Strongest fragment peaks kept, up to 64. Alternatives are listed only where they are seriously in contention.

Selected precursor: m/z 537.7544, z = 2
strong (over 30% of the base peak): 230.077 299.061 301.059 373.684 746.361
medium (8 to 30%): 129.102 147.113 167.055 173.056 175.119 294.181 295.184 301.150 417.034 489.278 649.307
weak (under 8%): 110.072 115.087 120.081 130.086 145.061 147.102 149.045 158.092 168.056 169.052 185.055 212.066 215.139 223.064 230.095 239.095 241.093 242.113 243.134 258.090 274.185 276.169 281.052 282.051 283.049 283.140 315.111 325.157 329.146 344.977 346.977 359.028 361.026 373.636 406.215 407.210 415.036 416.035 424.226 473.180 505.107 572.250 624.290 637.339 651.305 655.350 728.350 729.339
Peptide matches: {"DGGVPC(+57.02)GSAVR": "confident, 99%"}
PTMs: carbamidomethylation on C6
Formula: C42H71N15O16S
Neutral mass: 1073.494 Da
Peak labels:
145.06,a(2)
158.09,y(1)-NH3
173.06,b(2)
175.12,y(1)
212.07,b(3)-H2O
230.08,b(3)
230.10,int PC(+57.02)-CO
258.09,int PC(+57.02)
274.19,y(2)
301.15,a(4)
315.11,int PC(+57.02)G
325.16,y(6)(2+)
329.15,b(4)
373.68,y(7)(2+)
473.18,int PC(+57.02)GSA
489.28,y(5)
572.25,int PC(+57.02)GSAV
649.31,y(6)
728.35,y(7)-H2O
729.34,y(7)-NH3
746.36,y(7)

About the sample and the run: This one is from Chlamydomonas reinhardtii. The protease used was trypsin. Fragmentation was carried out by HCD, with Q Exactive HF as the instrument.